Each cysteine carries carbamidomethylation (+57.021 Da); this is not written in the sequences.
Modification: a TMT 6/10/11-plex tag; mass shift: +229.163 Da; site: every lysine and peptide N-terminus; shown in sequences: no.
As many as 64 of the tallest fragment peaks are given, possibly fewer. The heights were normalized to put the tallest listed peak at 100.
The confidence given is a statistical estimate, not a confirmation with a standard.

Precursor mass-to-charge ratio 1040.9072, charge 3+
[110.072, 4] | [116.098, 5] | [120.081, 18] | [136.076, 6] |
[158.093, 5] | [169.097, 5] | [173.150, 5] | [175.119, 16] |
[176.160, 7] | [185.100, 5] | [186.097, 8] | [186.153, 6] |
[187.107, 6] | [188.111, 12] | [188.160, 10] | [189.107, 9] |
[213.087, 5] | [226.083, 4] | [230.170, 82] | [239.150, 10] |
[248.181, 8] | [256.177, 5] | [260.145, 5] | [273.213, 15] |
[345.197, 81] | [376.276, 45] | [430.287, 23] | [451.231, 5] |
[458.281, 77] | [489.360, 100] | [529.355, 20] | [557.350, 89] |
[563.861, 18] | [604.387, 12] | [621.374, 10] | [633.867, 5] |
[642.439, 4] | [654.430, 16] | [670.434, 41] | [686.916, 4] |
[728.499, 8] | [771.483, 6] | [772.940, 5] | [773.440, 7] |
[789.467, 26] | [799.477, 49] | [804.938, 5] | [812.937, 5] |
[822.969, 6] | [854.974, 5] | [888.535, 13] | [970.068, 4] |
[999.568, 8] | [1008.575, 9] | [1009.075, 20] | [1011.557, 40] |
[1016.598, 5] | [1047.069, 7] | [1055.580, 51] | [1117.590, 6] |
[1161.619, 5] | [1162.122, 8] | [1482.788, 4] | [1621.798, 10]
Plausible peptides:
* DLVIEPDVRPAFSSYSVQVGQDLK, near certain, 99%
Modified residues: only the fixed ones; Chemical formula: C135[13C]8H228N32[15N]2O43; Monoisotopic mass: 3119.6909 Da; Error: +2.9 ppm; Share of listed intensity explained: 75%; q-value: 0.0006; Order not fixed by the main ion series: P6-D7, V8-R9, P10-V17, G20-Q21
Labelled peaks:
[110.072, 4] = n/a | [116.098, 5] = n/a | [120.081, 18] = immonium F | [136.076, 6] = immonium Y |
[158.093, 5] = n/a | [169.097, 5] = PA internal | [173.150, 5] = n/a | [175.119, 16] = n/a |
[176.160, 7] = n/a | [185.100, 5] = n/a | [186.097, 8] = n/a | [186.153, 6] = n/a |
[187.107, 6] = SV internal | [188.111, 12] = n/a | [188.160, 10] = n/a | [189.107, 9] = n/a |
[213.087, 5] = PD internal | [226.083, 4] = n/a | [230.170, 82] = intact tag | [239.150, 10] = n/a |
[248.181, 8] = n/a | [256.177, 5] = VR internal | [260.145, 5] = n/a | [273.213, 15] = n/a |
[345.197, 81] = b1 | [376.276, 45] = y1 | [430.287, 23] = a2 | [451.231, 5] = n/a |
[458.281, 77] = b2 | [489.360, 100] = y2 | [529.355, 20] = a3 | [557.350, 89] = b3 |
[563.861, 18] = n/a | [604.387, 12] = y3 | [621.374, 10] = n/a | [633.867, 5] = b9²⁺ |
[642.439, 4] = a4 | [654.430, 16] = n/a | [670.434, 41] = b4 | [686.916, 4] = n/a |
[728.499, 8] = n/a | [771.483, 6] = a5 | [772.940, 5] = n/a | [773.440, 7] = n/a |
[789.467, 26] = y5 | [799.477, 49] = b5 | [804.938, 5] = n/a | [812.937, 5] = n/a |
[822.969, 6] = n/a | [854.974, 5] = n/a | [888.535, 13] = y6 | [970.068, 4] = n/a |
[999.568, 8] = y7-NH3 | [1008.575, 9] = n/a | [1009.075, 20] = n/a | [1011.557, 40] = b7 |
[1016.598, 5] = y7 | [1047.069, 7] = y17-NH3²⁺ | [1055.580, 51] = y17²⁺ | [1117.590, 6] = n/a |
[1161.619, 5] = y19²⁺ | [1162.122, 8] = y19²⁺+i | [1482.788, 4] = n/a | [1621.798, 10] = n/a

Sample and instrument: Source species: Mus musculus. Experimental condition: strain: C57BL/6 background; material: tibialis anterior muscle; health: mixed: healthy and Duchenne muscular dystrophy models; time: 80 weeks of age; multiplexed genotypes: wild type, mdx, mdx52 (3 mice each); fraction: IEF fraction 44. Protein digestion was performed with trypsin. How were the spectra acquired? On Q Exactive, using HCD.